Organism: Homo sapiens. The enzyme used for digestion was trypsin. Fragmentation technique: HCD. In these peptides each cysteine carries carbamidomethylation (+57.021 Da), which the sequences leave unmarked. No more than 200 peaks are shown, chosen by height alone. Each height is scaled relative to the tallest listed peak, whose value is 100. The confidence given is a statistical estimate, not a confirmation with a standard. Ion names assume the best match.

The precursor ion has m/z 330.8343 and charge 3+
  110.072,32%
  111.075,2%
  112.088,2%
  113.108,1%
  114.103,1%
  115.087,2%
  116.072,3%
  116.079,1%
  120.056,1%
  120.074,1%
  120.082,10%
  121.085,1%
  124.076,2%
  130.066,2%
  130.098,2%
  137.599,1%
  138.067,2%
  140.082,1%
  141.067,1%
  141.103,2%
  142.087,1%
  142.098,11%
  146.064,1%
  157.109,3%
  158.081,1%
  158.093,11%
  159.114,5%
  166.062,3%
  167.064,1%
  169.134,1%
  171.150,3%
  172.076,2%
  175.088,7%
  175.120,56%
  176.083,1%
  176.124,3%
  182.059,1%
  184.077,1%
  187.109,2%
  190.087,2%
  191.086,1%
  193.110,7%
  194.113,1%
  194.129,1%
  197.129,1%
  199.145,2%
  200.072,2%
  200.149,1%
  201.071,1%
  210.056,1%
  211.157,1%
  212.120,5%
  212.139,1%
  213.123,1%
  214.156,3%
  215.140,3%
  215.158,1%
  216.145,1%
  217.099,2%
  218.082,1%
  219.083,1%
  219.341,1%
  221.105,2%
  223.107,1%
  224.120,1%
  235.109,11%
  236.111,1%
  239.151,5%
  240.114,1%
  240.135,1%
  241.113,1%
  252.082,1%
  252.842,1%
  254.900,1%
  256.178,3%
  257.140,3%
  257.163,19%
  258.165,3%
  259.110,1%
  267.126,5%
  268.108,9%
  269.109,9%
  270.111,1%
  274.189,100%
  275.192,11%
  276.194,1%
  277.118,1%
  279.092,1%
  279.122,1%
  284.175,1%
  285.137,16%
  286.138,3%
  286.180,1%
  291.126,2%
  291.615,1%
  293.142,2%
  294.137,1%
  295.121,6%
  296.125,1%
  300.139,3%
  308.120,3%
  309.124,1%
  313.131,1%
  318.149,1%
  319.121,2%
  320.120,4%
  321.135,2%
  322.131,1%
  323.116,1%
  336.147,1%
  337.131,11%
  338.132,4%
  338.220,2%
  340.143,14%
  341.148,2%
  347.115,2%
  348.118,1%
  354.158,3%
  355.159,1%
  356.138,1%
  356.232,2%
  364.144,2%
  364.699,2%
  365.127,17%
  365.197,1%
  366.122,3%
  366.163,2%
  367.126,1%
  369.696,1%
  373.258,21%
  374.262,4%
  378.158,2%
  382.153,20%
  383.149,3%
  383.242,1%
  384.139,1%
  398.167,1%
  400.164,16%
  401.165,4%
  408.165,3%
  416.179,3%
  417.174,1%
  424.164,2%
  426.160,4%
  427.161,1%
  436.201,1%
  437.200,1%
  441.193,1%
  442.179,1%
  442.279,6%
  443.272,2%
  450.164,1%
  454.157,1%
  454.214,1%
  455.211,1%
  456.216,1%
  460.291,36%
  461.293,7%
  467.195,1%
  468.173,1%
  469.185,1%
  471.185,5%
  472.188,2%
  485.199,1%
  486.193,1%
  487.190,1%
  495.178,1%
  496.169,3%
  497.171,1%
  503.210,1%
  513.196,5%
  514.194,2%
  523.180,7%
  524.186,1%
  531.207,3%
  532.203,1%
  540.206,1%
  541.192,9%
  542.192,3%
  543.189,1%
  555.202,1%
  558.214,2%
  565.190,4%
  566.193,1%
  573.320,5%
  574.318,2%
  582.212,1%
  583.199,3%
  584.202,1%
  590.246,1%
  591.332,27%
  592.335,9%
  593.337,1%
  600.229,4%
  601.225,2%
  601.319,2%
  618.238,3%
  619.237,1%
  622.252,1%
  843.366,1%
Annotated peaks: y1 +R 175.120, y2 +V 274.189, y2++ 137.599, y3 +V 373.258, y4 +S 460.291, y5 +M 591.332, y6++ +H 364.699, b3 +DFH 400.164, b4 +M 531.207, b5 +S 618.238, y1-H2O 157.109, y1-NH3 158.093, y2-H2O 256.178, y2-NH3 257.163, y3-NH3 356.232, y4-H2O 442.279, y5-H2O 573.320, b3-H2O 382.153, b4-H2O 513.196, b5-H2O 600.229, a2 235.109, a4 503.210, a5 590.246, internal SV-CO 159.114, internal VV-CO 171.150, internal SV 187.109, internal MS-CO 191.086, internal VV 199.145, internal MS-H2O 201.071, internal MS 219.083, internal HM-CO 241.113, internal FH-CO 257.140, internal HM 269.109, internal FH 285.137, internal SVV 286.180, internal MSV-H2O 300.139, internal MSV 318.149, internal FHM 416.179, internal HMSV 455.211, imm H 110.072, imm R-NH3 112.088, imm F 120.082, imm H M+1 111.075, imm F M+1 121.085, y1 M+1 176.124, internal VV M+1 200.149, a2 M+1 236.111, y2-NH3 M+1 258.165, internal HM M+1 270.111, y2 M+1 275.192, y2 M+2 276.194, internal FH M+1 286.138, y3 M+1 374.262, b3 M+1 401.165, internal HMSV M+1 456.216, y4 M+1 461.293, y5 M+1 592.335, y5 M+2 593.337, b5 M+1 619.237
Match: DFHMSVVR [secure]
Chemical formula: C43H67N13O12S
Mass error: +5.8 ppm
Backbone bonds with an ion: 6 of 7
Source protein: Programmed cell death protein 1 (PDCD1, Q15116)
Species: Homo sapiens
Neutral mass: 989.481 Da
Residues whose order the peaks leave open: D1-F2